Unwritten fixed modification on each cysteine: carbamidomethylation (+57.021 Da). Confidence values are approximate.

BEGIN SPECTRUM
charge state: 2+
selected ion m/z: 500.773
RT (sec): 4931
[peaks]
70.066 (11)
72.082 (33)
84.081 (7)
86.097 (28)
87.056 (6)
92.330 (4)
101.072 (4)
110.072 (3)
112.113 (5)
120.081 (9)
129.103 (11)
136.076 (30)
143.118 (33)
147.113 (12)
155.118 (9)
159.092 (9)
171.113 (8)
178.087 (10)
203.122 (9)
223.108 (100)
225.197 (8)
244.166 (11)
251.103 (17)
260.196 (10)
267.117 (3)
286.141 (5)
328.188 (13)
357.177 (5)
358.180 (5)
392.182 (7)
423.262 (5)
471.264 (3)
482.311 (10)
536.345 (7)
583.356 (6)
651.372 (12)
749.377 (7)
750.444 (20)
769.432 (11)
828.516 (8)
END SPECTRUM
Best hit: SYVDLYLK (99%)
Calculated mass: 999.5277 Da
Intensity explained: 61%
Protein: DNA topoisomerase 2-alpha (Top2a, Q01320)
Organism: Mus musculus
Neutral mass: 999.531 Da
Marked peaks:
72.082  Imm-V
84.081  Imm-K-NH3
86.097  Imm-L/I
129.103  y1-H2O
136.076  Imm-Y
147.113  y1
223.108  a2
251.103  b2
260.196  y2
328.188  internal VDL
392.182  internal DLY
423.262  y3
536.345  y4
651.372  y5
750.444  y6

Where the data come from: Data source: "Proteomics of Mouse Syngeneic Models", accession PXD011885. The analysed material came from Mus musculus. Experimental condition: strain: F9; tumor type: teratocarcinoma; extract: membrane-enriched fraction. Enzyme used for proteolysis: trypsin. Acquisition: HCD on Q Exactive.